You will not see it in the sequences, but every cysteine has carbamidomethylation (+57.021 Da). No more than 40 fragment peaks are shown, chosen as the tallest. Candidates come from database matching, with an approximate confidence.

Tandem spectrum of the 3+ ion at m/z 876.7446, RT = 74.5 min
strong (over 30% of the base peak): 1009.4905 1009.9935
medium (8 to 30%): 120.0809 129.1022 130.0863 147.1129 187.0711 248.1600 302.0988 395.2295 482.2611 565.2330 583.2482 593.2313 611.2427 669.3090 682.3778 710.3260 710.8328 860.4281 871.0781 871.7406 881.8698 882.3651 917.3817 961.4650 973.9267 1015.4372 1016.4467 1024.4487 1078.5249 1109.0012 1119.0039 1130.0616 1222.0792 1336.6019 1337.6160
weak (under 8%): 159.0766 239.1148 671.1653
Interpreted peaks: 1009.9935 [y17(2+) isotope], 1009.4905 [y17(2+)], 248.1600 [y2], 611.2427 [b6], 120.0809 [immonium F], 147.1129 [y1], 129.1022 [y1-H2O], 482.2611 [y4], 583.2482 [a6], 882.3651 [b15(2+) isotope], 973.9267 [b17(2+)], 1024.4487 [b18(2+)], 1015.4372 [b18-H2O(2+)], 917.3817 [b16(2+)], 593.2313 [b6-H2O], 682.3778 [y6], 187.0711 [b2], 130.0863 [y1-NH3], 881.8698 [b15(2+)], 302.0988 [b3], 395.2295 [y3], 239.1148 [int. TH], 159.0766 [a2]
First choice: GEDATHPACQRFYNDALTVSFTK (confidence 99%)
Modified residues: only the fixed ones
Precursor mass error: +1.7 ppm
Backbone bonds with an ion: 11 of 22
Taxon: Trichoplusia ni
Observed mass: 2627.212 Da
Order not fixed by the main ion series: G1-E2, A4-H6, P7-D15

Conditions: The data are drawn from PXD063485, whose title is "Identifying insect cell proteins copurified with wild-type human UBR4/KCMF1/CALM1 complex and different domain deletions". Sample: Trichoplusia ni. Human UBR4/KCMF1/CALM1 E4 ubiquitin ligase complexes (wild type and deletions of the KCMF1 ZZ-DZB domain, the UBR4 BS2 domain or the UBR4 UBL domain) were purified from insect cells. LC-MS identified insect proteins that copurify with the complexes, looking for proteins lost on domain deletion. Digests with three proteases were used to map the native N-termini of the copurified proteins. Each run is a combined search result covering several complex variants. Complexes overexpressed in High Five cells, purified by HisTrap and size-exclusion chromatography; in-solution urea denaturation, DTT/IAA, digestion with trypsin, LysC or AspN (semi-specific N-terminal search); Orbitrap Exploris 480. Sample conditions: strain: High Five cells; material: purified recombinant human UBR4/KCMF1/CALM1 complex with copurified insect proteins; extract: HisTrap affinity and size-exclusion purification. Enzymatic digestion was performed using trypsin. Instrument: Orbitrap Exploris 480; fragmentation: HCD.